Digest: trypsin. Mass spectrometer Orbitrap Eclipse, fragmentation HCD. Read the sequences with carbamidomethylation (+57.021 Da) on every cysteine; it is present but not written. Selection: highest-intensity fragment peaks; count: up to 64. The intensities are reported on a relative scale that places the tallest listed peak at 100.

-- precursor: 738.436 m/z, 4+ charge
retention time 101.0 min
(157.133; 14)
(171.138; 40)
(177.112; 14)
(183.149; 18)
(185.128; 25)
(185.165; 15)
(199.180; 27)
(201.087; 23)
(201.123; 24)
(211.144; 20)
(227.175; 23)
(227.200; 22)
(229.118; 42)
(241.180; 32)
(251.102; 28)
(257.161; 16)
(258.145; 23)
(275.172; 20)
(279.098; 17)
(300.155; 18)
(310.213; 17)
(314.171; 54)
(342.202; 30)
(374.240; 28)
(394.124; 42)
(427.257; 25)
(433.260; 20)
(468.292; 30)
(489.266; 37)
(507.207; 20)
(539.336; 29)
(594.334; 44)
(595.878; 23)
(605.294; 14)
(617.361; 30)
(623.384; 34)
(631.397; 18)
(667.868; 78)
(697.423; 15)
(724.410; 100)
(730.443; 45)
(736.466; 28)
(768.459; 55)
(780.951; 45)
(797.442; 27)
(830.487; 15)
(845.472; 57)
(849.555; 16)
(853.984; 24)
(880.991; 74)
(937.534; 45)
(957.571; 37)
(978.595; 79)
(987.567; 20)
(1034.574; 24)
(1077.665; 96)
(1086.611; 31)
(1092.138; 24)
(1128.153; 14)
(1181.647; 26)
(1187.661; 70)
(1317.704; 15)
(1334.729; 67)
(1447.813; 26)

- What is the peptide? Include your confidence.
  {"LDIINKAPLVLAELLFTENIIKDVQK": "firm"}

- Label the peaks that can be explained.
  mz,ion
157.13,internal LA-CO
183.15,internal PL-CO
185.13,internal LA
199.18,internal II-CO
201.09,internal AE
201.12,a2
211.14,internal PL
227.18,internal II
229.12,b2
257.16,y2-H2O
258.15,y2-NH3
275.17,y2
310.21,internal PLV
314.17,internal LAE
342.20,b3
374.24,y3
427.26,internal LAEL
433.26,b8(2+)
489.27,y4
539.34,b10(2+)
594.33,y10(2+)
595.88,b11(2+)
617.36,y5
631.40,b12(2+)
667.87,y11(2+)
697.42,b6
724.41,y12(2+)
730.44,y6
768.46,b7
780.95,y13(2+)
845.47,y14(2+)
880.99,y15(2+)
937.53,y16(2+)
957.57,y8
978.60,b9
1077.67,b10
1086.61,y9
1092.14,y19(2+)
1187.66,y10
1317.70,y11-NH3
1334.73,y11
1447.81,y12